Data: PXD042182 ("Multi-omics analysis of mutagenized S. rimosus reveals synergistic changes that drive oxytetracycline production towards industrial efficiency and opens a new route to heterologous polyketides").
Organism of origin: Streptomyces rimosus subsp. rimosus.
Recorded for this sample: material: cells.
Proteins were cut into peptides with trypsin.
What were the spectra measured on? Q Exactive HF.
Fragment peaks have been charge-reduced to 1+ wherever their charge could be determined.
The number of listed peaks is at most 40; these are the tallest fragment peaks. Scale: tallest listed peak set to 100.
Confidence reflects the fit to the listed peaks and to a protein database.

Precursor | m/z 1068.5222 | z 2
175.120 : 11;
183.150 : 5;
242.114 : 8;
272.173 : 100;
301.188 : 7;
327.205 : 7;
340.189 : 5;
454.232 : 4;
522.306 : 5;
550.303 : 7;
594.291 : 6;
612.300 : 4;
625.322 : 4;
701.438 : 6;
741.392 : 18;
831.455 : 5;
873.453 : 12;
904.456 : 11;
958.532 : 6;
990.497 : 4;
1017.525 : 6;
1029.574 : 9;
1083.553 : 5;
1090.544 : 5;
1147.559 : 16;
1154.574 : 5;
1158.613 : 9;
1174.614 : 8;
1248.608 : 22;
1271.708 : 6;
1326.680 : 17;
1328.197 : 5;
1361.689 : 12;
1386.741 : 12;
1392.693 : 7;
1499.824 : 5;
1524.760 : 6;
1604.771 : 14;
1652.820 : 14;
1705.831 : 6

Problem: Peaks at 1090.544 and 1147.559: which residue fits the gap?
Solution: A gap of 57.015 fits glycine (G), residue mass 57.021.

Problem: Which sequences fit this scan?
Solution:
1) SGPLEGAYLTGWYPVASDPR: 99%

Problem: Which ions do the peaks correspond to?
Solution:
- y1 +R, 175.12
- y2 +P, 272.17
- y7, 741.39
- y8 +Y, 904.46
- y9 +W, 1090.54
- y10 +G, 1147.56
- y11 +T, 1248.61
- y12 +L, 1361.69
- y13 +Y, 1524.76
- y15 +GA, 1652.82
- b3 +SGP, 242.11
- b7, 612.30
- b7-H2O, 594.29
- PLE internal, 340.19